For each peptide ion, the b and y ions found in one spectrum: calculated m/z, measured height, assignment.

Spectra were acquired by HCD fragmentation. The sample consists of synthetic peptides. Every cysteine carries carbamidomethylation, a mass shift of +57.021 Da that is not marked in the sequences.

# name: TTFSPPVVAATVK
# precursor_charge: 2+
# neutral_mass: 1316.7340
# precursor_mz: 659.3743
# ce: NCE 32
mass,Int.,assignment
441.276,100,y9^2
881.545,73,y9
203.103,30,b2
784.493,29,y8
968.578,28,y10
1115.646,17,y11
392.750,14,y8^2
489.303,9,y5
588.372,9,y6
437.203,6,b4
147.113,5,y1
350.171,5,b3
418.266,5,y4
687.440,4,y7
347.229,3,y3
246.181,2,y2
484.792,2,y10^2
$$$$

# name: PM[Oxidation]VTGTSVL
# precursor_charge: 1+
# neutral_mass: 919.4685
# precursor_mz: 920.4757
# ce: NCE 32
mass,Int.,assignment
245.095,100,b2
344.164,73,b3
445.212,31,b4
502.233,13,b5
603.281,13,b6
690.313,10,b7
577.319,7,y6
789.381,6,b8
676.388,3,y7
231.170,2,y2
318.202,1,y3
476.271,1,y5
$$$$

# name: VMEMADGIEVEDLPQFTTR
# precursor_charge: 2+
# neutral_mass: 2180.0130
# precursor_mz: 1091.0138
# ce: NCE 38
mass,Int.,assignment
862.478,100,y7
749.394,82,y6
360.159,46,b3
231.116,45,b2
1334.659,34,y11
1106.548,25,y9
1205.616,22,y10
977.505,21,y8
175.119,18,y1
377.214,15,y3
1504.764,13,y13
524.283,11,y4
276.167,10,y2
1619.791,6,y14
652.341,5,y5
1447.743,4,y12
491.199,3,b4
1690.828,3,y15
562.236,2,b5
677.263,2,b6
734.285,2,b7
$$$$

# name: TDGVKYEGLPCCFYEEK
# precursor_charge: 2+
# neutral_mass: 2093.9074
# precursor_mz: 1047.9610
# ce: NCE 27
mass,Int.,assignment
1132.444,100,y8
963.478,53,b9
1302.549,33,y10
939.924,31,y15^2
1594.655,29,y12
861.879,28,y13^2
274.103,23,b3
373.172,23,b4
664.330,22,b6
1431.592,22,y11
793.373,21,b7
276.155,14,y2
568.261,11,y4
405.198,9,y3
501.267,8,b5
715.330,8,y5
1245.528,8,y9
875.360,7,y6
1722.750,7,y13
147.113,6,y1
850.394,6,b8
1035.391,5,y7
1819.767,4,b15
217.082,3,b2
1527.661,3,b13
910.387,2,b15^2
911.413,2,y14^2
997.437,2,y16^2
1220.562,2,b11
1380.592,2,b12
1690.724,2,b14
1060.531,1,b10
$$$$

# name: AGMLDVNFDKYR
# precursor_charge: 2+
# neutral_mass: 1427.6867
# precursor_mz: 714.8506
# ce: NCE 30
mass,Int.,assignment
1056.511,100,y8
842.416,75,y6
941.484,62,y7
260.106,48,b3
585.301,42,y9^2
466.277,30,y3
1169.595,30,y9
679.332,24,y11^2
728.373,23,y5
528.759,20,y8^2
175.119,19,y1
650.821,19,y10^2
488.217,18,b5
581.304,16,y4
471.246,14,y7^2
338.182,13,y2
373.190,6,b4
587.286,6,b6
421.711,2,y6^2
963.424,2,b9
1254.582,2,b11
$$$$

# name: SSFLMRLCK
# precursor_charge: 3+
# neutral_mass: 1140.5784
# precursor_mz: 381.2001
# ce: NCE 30
mass,Int.,assignment
707.369,100,y5
820.453,82,y6
410.730,72,y6^2
484.264,55,y7^2
147.113,48,y1
175.071,26,b2
354.188,23,y5^2
576.329,18,y4
527.780,16,y8^2
307.143,15,y2
420.228,4,y3
$$$$

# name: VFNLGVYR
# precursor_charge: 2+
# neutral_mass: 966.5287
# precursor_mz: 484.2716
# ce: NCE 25
mass,Int.,assignment
721.399,100,y6
494.272,76,y4
247.144,48,b2
361.187,40,b3
607.356,28,y5
868.468,19,y7
338.182,9,y2
434.737,8,y7^2
437.251,7,y3
474.271,5,b4
175.119,4,y1
$$$$

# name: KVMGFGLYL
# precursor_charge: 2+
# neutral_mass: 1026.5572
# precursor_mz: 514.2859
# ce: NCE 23
mass,Int.,assignment
733.407,100,b7
896.470,70,b8
295.165,50,y2
132.102,40,y1
563.301,10,b5
620.323,7,b6
359.211,5,b3
367.207,4,b7^2
448.739,4,b8^2
800.401,4,y7
465.271,3,y4
669.361,3,y6
228.171,2,b2
$$$$

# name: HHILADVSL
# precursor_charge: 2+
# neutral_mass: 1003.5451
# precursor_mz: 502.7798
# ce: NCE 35
mass,Int.,assignment
687.357,100,b6
219.134,76,y2
275.125,55,b2
132.102,41,y1
344.182,35,b6^2
388.209,33,b3
786.426,22,b7
501.293,18,b4
572.330,16,b5
110.071,13,H immonium
251.150,11,b4^2
873.458,5,b8
286.669,4,b5^2
437.233,4,b8^2
393.716,2,b7^2
$$$$

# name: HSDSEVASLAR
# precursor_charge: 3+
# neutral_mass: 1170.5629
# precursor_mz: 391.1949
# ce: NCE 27
mass,Int.,assignment
556.200,100,b5
446.272,84,y4
517.309,84,y5
655.268,39,b6
359.240,23,y3
246.156,20,y2
427.157,15,b4
175.119,14,y1
225.098,10,b2
616.378,10,y6
340.125,8,b3
223.640,5,y4^2
259.158,3,y5^2
278.604,3,b5^2
726.305,3,b7
328.138,2,b6^2
$$$$

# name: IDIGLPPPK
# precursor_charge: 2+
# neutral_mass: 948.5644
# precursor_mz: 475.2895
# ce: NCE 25
mass,Int.,assignment
438.271,100,y4
721.461,74,y7
608.377,71,y6
229.118,53,b2
836.488,51,y8
399.224,23,b4
361.234,18,y7^2
341.218,13,y3
512.308,10,b5
342.202,8,b3
551.355,8,y5
244.166,7,y2
147.113,5,y1
706.413,2,b7
276.181,1,y5^2
$$$$

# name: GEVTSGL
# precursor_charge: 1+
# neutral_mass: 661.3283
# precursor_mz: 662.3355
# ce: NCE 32
mass,Int.,assignment
187.071,100,b2
286.140,86,b3
387.187,69,b4
189.123,59,y2
377.203,49,y4
276.155,40,y3
132.102,16,y1
476.271,10,y5
531.241,10,b6
474.219,9,b5
$$$$